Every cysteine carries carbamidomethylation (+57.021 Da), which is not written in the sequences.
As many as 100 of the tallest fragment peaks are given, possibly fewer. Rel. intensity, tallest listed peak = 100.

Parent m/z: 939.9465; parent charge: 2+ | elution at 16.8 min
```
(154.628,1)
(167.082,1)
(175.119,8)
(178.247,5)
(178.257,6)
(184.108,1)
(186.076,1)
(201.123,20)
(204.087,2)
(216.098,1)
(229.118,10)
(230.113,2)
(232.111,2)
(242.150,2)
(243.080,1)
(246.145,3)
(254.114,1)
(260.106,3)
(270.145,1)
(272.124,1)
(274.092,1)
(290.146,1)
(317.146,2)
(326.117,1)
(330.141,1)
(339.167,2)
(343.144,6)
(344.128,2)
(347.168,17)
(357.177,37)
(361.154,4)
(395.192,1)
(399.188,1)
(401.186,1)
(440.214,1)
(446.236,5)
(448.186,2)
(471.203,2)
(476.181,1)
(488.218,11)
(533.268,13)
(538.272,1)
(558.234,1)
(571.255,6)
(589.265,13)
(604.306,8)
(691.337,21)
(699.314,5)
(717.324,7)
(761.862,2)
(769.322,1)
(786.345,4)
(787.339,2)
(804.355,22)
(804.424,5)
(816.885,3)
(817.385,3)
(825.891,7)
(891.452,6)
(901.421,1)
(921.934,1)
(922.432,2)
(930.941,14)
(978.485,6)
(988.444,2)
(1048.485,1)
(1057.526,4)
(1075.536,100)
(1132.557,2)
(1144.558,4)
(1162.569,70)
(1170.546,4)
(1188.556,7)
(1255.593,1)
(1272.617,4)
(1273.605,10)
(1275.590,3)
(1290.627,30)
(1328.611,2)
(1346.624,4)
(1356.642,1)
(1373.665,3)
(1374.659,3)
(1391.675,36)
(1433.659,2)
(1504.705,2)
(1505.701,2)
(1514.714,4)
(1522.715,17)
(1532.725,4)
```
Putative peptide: DIQMTQSPSSLSASVGDR
Estimated probability: 0.99
Calculated monoisotopic mass: 1877.8789 Da | Precursor error: -0.2 ppm | Precursor neutral mass: 1877.878 Da | Specificity: one end was not made by the enzyme
What each peak is: y11 at 1075.536, y12 at 1162.569, b3 at 357.177, y14 at 1391.675, y13 at 1290.627, b7 at 804.355, y7 at 691.337, a2 at 201.123, y15 at 1522.715, y3 at 347.168, prec-H2O++ at 930.941, y5 at 533.268, b5 at 589.265, b4 at 488.218, b2 at 229.118, y13-NH3 at 1273.605, y1 at 175.119, y6 at 604.306, y16++ at 825.891, b6 at 717.324, b11 at 1188.556, b5-H2O at 571.255, y9 at 891.452, y10 at 978.485, int QMT-H2O at 343.144, b6-H2O at 699.314, y4 at 446.236, y8 at 804.424, b7-H2O at 786.345, b11-H2O at 1170.546, y11-H2O at 1057.526, y13-H2O at 1272.617, b15 at 1532.725, y12-H2O at 1144.558, int QMT at 361.154, b15-H2O at 1514.714, b13 at 1346.624, y16-NH3++ at 817.385, int QM at 260.106, b12 at 1275.590, y14-NH3 at 1374.659, y14-H2O at 1373.665, y16-H2O++ at 816.885, y15-NH3 at 1505.701, int MTQS at 448.186, b14 at 1433.659, int IQ at 242.150, int TQ at 230.113, b9 at 988.444, b13-H2O at 1328.611, int TQS at 317.146, y15++ at 761.862, y15-H2O at 1504.705, b3-H2O at 339.167, int QM-CO at 232.111, y3-NH3 at 330.141, y2 at 290.146, int SPS at 272.124, int QS at 216.098, int SPS-H2O at 254.114, y11++ at 538.272

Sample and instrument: Derived from Homo sapiens. Proteolysis was carried out with trypsin. Instrument used: Orbitrap Fusion Lumos. Fragmentation used: HCD.